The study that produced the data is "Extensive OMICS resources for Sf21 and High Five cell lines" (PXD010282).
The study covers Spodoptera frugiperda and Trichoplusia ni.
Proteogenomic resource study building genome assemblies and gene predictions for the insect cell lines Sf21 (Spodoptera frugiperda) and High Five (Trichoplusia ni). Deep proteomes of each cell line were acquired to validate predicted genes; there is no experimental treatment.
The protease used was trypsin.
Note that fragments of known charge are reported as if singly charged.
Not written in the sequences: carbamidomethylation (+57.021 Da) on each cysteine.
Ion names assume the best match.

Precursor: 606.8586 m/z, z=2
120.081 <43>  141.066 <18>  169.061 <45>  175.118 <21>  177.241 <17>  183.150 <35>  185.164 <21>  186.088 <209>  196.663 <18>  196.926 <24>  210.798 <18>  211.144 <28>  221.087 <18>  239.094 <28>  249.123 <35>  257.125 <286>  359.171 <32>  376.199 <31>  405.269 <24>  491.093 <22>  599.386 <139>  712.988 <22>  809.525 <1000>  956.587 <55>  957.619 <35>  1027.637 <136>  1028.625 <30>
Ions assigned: 175.118: y1+, 599.386: y5+, 809.525: y7+, 405.269: y7++, 956.587: y8+, 1027.637: y9+, 186.088: b2+, 257.125: b3+, 169.061: b2-NH3+, 183.150: int(PL-CO), 211.144: int(PL), 120.081: imm(F)
Peptide candidates:
  GQAFPLPTILR	very high
Chemical formula: C57H93N15O14
Matched intensity: 85%
Bond coverage: 5 of 10
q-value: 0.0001
Source protein: LOW QUALITY PROTEIN: cyclin-G-associated kinase-like (LOC113507183, A0A7E5X088)
Taxon: Trichoplusia ni
Precursor neutral mass: 1211.703 Da
Order not shown by the fragments: G1-Q2, P5-L6, P7-L10